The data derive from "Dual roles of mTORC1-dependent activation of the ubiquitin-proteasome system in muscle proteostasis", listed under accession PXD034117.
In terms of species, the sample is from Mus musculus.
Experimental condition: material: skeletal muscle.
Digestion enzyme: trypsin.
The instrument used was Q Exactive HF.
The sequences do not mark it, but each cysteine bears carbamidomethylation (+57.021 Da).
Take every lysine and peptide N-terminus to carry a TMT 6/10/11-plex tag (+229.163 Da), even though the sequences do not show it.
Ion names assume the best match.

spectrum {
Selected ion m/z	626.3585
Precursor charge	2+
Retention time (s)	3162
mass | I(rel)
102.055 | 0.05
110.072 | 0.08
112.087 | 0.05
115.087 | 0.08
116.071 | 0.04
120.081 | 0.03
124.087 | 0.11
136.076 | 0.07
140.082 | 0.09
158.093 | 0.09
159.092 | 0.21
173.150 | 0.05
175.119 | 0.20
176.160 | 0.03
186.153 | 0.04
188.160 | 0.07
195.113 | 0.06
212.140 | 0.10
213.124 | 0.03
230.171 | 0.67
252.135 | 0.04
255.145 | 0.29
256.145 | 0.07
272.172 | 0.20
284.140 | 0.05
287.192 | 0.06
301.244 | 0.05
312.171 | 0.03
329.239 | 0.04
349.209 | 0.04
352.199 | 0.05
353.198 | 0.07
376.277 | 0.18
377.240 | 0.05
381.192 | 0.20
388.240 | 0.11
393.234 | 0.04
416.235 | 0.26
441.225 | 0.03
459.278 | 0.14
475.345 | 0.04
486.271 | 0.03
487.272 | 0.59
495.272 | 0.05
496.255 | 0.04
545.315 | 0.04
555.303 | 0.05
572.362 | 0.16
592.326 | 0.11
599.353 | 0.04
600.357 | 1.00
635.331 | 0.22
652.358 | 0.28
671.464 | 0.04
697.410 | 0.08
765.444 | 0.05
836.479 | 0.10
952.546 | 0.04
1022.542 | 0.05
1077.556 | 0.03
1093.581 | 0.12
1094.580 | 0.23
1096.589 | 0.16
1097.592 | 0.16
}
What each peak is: 175.119: y1 | 272.172: y2 | 555.303: y4 | 652.358: y5 | 765.444: y6 | 836.479: y7 | 287.192: b1 | 416.235: b2 | 487.272: b3 | 600.357: b4 | 697.410: b5 | 158.093: y1-NH3 | 255.145: y2-NH3 | 441.225: y3-NH3 | 635.331: y5-NH3 | 388.240: a2 | 459.278: a3 | 572.362: a4 | 195.113: internal-PP | 256.145: internal-PW-CO | 284.140: internal-PW | 381.192: internal-PPW | 102.055: immonium E | 112.087: immonium R-NH3 | 159.092: immonium W | 230.171: intact tag
Proposed peptide: GEALPPWPR - firm
Elemental formula: C56[13C]4H91N14[15N]O14
Mass error: +4.0 ppm
Intensity explained: 67%
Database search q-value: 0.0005
Protein: Mitochondrial coenzyme A transporter SLC25A42 (Slc25a42, Q8R0Y8)
Order not shown by the fragments: P6-W7